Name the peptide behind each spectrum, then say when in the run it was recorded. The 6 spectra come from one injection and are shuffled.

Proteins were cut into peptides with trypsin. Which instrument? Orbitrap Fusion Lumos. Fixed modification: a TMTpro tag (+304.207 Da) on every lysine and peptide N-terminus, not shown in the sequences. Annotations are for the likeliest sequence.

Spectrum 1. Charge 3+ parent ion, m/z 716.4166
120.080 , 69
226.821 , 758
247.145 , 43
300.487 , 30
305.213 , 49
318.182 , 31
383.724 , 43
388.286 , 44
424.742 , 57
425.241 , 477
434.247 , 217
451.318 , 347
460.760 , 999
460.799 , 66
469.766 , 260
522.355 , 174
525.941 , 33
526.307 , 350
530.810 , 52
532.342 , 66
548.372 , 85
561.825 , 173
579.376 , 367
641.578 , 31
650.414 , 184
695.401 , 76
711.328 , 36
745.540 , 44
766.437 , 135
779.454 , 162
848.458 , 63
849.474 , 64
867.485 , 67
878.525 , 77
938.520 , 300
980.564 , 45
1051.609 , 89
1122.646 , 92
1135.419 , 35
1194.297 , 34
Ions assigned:
451.318: y1 +K
522.355: y2 +A
579.376: y3 +G
650.414: y4 +A
779.454: y5 +E
878.525: y6 +V
532.342: b3 +GIG
695.401: b4 +Y
766.437: b5 +A
867.485: b6 +T
938.520: b7 +A
1051.609: b8 +L
1122.646: b9 +A
849.474: b6-H2O
318.182: internal-AFV
120.080: imm. F
305.213: tag ion
Likeliest peptide: GIGYATALAFVEAGAK
P(correct): 99%
RT: 88.9 min

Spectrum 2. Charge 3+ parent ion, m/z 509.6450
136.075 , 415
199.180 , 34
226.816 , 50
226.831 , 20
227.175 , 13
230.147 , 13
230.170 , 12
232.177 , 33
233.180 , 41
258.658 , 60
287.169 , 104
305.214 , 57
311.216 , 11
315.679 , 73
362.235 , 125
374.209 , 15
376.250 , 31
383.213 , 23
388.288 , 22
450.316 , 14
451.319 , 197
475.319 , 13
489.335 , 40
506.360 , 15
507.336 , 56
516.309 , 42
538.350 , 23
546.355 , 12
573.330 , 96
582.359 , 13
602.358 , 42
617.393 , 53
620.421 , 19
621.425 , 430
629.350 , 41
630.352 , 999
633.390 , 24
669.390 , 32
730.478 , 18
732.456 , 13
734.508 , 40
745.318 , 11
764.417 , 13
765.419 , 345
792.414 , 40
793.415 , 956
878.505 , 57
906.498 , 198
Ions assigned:
451.319: y1 +K
621.425: y3 +LG
311.216: y3++
734.508: y4 +L
362.235: b1 +G
516.309: b3 +PG
573.330: b4 +G
630.352: b5 +G
793.415: b6 +Y
906.498: b7 +L
602.358: a5
765.419: a6
878.505: a7
199.180: internal-LL-CO
227.175: internal-LL
136.075: imm. Y
305.214: tag ion
Likeliest peptide: GPGGGYLLGK
P(correct): 99%
RT: 64.7 min

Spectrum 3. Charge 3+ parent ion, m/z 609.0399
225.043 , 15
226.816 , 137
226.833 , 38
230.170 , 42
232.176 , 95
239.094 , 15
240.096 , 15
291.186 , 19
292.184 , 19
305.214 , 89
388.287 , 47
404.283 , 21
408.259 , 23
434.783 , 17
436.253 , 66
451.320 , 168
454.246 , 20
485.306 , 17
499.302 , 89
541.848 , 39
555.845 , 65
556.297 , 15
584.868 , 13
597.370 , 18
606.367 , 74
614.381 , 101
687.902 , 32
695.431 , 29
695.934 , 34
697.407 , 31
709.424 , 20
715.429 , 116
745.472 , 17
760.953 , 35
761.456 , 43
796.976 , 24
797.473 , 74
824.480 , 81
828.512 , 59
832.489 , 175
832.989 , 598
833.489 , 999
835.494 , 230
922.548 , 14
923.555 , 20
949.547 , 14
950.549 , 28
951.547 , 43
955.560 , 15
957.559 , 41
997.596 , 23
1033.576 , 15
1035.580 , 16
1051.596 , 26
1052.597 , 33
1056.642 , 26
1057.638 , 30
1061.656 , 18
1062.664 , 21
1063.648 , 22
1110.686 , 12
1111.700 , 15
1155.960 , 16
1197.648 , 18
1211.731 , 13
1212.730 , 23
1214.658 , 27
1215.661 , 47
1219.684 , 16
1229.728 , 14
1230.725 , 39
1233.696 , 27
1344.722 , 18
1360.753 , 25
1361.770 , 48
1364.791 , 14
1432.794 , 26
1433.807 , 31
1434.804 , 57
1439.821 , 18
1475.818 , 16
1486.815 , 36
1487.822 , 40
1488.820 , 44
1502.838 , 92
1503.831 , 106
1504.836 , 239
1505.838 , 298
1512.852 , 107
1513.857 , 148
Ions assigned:
451.320: y1 +K
614.381: y2 +Y
715.429: y3 +T
828.512: y4 +L
957.559: y5 +E
695.431: y6++ +K
436.253: b1 +M
434.783: b2++ +K
997.596: b3 +E
499.302: b3++
1110.686: b4 +L
555.845: b4++
1211.731: b5 +T
606.367: b5++
687.902: b6++ +Y
408.259: a1
305.214: tag ion
695.934: y6++ 13C
Likeliest peptide: MKELTYK
P(correct): 99%
RT: 59.2 min

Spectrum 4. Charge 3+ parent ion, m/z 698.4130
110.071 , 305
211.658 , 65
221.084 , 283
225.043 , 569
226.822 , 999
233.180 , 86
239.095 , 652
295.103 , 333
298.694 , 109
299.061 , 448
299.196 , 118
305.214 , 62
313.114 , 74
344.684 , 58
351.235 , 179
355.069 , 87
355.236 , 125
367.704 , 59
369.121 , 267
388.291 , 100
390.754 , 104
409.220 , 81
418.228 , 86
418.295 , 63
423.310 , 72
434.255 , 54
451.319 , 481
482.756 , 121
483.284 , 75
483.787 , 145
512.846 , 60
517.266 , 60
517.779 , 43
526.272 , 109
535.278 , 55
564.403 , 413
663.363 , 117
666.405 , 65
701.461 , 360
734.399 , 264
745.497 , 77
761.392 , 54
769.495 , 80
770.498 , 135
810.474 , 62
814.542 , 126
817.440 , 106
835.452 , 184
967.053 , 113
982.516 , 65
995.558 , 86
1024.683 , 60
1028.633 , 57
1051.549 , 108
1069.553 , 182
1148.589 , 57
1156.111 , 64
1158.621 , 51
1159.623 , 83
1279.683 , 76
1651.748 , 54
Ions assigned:
451.319: y1 +K
564.403: y2 +L
701.461: y3 +H
351.235: y3++
814.542: y4 +I
1024.683: y6 +PL
512.846: y6++
434.255: b1 +E
663.363: b4 +ASA
734.399: b5 +A
835.452: b6 +T
982.516: b7 +F
1069.553: b8 +S
1279.683: b10 +PL
817.440: b6-H2O
1148.589: b9-H2O
110.071: imm. H
305.214: tag ion
Likeliest peptide: EASAATFSPLIHLK
P(correct): 99%
RT: 78.2 min

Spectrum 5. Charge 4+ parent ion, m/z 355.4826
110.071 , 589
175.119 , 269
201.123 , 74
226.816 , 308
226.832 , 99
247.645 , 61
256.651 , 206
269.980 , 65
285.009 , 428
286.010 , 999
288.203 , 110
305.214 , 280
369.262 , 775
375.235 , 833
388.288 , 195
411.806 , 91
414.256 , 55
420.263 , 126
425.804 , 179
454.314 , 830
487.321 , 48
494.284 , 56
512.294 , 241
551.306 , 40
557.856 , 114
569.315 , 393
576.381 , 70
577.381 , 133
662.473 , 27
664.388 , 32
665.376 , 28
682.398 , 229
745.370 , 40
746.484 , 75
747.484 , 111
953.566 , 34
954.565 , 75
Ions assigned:
175.119: y1 +R
288.203: y2 +L
375.235: y3 +S
512.294: y4 +H
256.651: y4++
569.315: y5 +G
682.398: y6 +L
369.262: b1++ +K
425.804: b2++ +L
454.314: b3++ +G
494.284: y4-H2O
247.645: y4-H2O++
551.306: y5-H2O
664.388: y6-H2O
665.376: y6-NH3
201.123: internal-SL
110.071: imm. H
305.214: tag ion
Likeliest peptide: KLGHSLR
P(correct): 99%
RT: 37.7 min

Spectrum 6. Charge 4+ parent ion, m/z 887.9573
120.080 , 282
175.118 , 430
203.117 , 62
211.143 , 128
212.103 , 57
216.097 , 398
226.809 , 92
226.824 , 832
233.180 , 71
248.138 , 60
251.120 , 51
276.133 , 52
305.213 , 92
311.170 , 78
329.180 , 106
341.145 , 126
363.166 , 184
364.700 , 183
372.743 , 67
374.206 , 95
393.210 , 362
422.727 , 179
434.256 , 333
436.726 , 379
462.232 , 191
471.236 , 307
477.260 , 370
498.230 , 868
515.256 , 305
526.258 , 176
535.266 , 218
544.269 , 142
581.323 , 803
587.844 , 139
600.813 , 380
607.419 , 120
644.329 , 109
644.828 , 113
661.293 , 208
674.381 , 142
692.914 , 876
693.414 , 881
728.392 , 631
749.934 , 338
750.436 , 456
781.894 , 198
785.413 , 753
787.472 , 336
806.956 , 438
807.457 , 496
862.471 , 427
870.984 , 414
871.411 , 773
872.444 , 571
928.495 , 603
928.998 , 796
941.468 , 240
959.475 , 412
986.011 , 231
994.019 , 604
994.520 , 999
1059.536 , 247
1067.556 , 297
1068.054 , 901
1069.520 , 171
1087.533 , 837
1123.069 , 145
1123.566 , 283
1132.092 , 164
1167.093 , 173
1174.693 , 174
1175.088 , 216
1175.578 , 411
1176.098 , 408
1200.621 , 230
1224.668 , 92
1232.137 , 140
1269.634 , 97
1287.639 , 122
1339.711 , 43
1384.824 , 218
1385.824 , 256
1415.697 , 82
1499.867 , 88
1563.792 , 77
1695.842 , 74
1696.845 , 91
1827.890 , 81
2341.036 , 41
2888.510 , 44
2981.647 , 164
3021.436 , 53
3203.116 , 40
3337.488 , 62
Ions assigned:
175.118: y1 +R
607.419: y2 +K
372.743: y3++ +H
1174.693: y7
587.844: y7++
1384.824: y9 +PL
692.914: y9++
749.934: y10++ +N
806.956: y11++ +N
870.984: y12++ +Q
928.495: y13++ +D
994.019: y14++ +M
1067.556: y15++ +F
1175.088: y17++ +SQ
434.256: b1 +E
581.323: b2 +F
728.392: b3 +F
785.413: b4 +G
872.444: b5 +S
959.475: b6 +S
1087.533: b7 +Q
1200.621: b8 +L
1287.639: b9 +S
1415.697: b10 +Q
862.471: y12-NH3++
1123.069: y16-NH3++
941.468: b6-H2O
1069.520: b7-H2O
1269.634: b9-H2O
1059.536: a7
211.143: internal-PL
212.103: internal-NP
216.097: internal-SQ
248.138: internal-QF-CO
276.133: internal-QF
311.170: internal-SQL-H2O
329.180: internal-SQL
363.166: internal-SQF
120.080: imm. F
305.213: tag ion
693.414: y9++ 13C
750.436: y10++ 13C
807.457: y11++ 13C
928.998: y13++ 13C
994.520: y14++ 13C
1123.566: y16-NH3++ 13C
1385.824: y9 13C
Likeliest peptide: EFFGSSQLSQFMDQNNPLSEITHKR
P(correct): 99%
RT: 87.6 min